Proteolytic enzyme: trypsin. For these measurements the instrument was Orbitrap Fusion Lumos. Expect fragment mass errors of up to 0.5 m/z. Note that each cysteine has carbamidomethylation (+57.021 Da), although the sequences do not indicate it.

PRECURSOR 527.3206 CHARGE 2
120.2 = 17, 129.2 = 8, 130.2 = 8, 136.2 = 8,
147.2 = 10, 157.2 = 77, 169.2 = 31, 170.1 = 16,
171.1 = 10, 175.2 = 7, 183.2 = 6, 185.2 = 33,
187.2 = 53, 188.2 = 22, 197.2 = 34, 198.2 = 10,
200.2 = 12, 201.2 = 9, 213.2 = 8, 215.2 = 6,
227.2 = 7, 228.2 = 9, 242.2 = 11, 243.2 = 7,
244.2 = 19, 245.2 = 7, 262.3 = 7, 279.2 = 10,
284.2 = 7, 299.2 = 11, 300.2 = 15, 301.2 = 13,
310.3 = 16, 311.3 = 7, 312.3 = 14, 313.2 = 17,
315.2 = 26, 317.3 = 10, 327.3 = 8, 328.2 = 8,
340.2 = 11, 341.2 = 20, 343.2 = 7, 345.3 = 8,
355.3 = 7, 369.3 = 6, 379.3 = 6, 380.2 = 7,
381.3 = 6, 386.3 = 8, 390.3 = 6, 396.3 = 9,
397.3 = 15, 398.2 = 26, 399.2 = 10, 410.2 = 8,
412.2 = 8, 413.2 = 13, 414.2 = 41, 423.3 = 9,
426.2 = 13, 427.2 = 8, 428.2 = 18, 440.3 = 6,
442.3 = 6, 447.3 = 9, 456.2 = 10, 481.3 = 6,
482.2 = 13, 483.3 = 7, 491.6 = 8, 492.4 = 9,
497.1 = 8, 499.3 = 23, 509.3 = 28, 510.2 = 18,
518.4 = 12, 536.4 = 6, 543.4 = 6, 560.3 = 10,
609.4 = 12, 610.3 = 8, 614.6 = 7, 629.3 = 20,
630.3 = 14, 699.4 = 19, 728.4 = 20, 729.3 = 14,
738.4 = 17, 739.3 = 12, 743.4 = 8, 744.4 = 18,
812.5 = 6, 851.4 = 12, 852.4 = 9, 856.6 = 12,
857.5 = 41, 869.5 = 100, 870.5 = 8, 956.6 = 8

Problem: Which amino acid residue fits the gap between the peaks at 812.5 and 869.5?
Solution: Difference 57.0, in line with glycine (G) (residue mass 57.0).

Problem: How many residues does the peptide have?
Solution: It has 9 residues.

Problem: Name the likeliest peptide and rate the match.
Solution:
1. AIGLYLLYK (prob. 99%)

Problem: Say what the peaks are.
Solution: y1-18 = 129.2, Y immonium = 136.2, y1 = 147.2, a2 = 157.2, b2 = 185.2, b3 = 242.2, y2 = 310.3, b4 = 355.3, y3 = 423.3, y4 = 536.4, y5 = 699.4, b7 = 744.4, y6 = 812.5, y7 = 869.5, y7 M+1 = 870.5

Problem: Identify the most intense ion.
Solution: m/z 869.5 = y7; the last 7 residues (GLYLLYK), charge 1+.